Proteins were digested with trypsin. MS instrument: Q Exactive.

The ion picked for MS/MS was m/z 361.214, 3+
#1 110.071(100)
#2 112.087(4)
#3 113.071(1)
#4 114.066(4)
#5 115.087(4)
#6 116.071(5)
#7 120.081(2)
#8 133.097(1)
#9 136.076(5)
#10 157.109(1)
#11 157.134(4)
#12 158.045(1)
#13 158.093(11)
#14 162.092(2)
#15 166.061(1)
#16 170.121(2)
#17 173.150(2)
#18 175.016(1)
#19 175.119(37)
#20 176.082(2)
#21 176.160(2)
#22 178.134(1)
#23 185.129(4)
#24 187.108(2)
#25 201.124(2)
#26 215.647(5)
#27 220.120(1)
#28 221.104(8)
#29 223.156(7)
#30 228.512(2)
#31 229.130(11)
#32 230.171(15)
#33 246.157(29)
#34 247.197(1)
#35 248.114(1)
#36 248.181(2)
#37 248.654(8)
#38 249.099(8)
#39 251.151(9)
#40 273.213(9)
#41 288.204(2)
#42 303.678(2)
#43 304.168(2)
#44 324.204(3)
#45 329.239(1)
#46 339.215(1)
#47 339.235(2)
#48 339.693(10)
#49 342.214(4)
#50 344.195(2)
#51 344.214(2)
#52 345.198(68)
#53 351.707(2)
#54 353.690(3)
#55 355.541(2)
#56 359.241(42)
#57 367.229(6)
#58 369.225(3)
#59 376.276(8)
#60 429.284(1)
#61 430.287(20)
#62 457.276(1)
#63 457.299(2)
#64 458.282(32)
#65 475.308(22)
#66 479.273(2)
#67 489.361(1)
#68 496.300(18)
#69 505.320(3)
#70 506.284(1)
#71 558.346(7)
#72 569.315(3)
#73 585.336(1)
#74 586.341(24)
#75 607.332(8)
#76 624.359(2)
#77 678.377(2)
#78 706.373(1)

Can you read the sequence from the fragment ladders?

In neutral form, the 3+ precursor at m/z 361.214 has a mass of 1080.620 Da.

y ions, from the C-terminus, starting at water plus a proton (19.018):
y1 175.119: +156.101 = R
y2 246.157: +71.038 = A
y3 359.241: +113.084 = L/I
y4 496.300: +137.059 = H
y5 624.359: +128.059 = Q
The gap from the last y ion to the whole peptide (MH+) is 457.27, which corresponds to a gap consistent with D + L/I, or E + V, or M + P, or N + N, after taking off the terminal +229.16

b ladder (N-terminus first), start = proton (1.007):
b1 345.198: +344.191 = D with the terminal +229.16
b2 458.282: +113.084 = L/I
b3 586.341: +128.059 = Q

The spectrum is assigned to [TMT6plex]-DIQHLAR, calculated mass 1080.624 Da. The ladders do not distinguish L from I.

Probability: 99%
Annotated peaks:
110.07	imm. H
112.09	imm. R-NH3
157.11	y1-H2O
157.13	int LA-CO
158.09	y1-NH3
175.12	y1
185.13	int LA
223.16	int HL-CO
229.13	y2-NH3
230.17	whole tag
246.16	y2
248.65	y4++
251.15	int HL
304.17	y5-NH3++
342.21	y3-NH3
345.20	b1
353.69	b4-NH3++
355.54	parent-NH3+++
359.24	y3
369.23	y6++
430.29	a2
458.28	b2
479.27	y4-NH3
496.30	y4
558.35	a3
569.32	b3-NH3
586.34	b3
607.33	y5-NH3
624.36	y5
706.37	b4-NH3